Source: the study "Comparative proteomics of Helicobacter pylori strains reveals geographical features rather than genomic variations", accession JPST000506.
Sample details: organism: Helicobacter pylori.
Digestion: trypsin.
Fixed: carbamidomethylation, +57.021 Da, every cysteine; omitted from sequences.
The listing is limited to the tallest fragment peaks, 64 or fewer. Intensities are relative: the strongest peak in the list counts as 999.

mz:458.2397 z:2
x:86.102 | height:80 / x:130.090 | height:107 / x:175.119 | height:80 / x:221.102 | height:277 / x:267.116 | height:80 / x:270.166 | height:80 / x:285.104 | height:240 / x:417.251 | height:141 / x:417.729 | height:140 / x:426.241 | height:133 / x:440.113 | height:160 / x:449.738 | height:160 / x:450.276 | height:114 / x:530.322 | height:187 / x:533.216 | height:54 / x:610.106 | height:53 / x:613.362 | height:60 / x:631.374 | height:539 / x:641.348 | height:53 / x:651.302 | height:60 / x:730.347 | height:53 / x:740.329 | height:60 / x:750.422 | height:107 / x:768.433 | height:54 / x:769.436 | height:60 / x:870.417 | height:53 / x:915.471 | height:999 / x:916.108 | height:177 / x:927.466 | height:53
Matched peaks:
- y1 +R, 175.119
- y3 +IE, 417.251
- y4 +L, 530.322
- y5 +T, 631.374
- y6 +H, 768.433
- b2 +M(ox)H, 285.104
- y5-H2O, 613.362
- y6-H2O, 750.422
- b2-CH4SO, 221.102
- prec-CH4SO 2+, 426.241
- prec, 915.471
Best match: M(ox)HTLIER - 99%
PTMs: oxidation on M1
Molecular formula: C38H66N12O12S
Theoretical neutral mass: 914.4644 Da
Precursor error: +0.5 ppm
Bond coverage: 5 of 6
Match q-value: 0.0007
Protein: Phenylalanine--tRNA ligase alpha subunit (pheS, P56146)
Protein positions: 1-7
Protein's organism: Helicobacter pylori
Measured neutral mass: 914.465 Da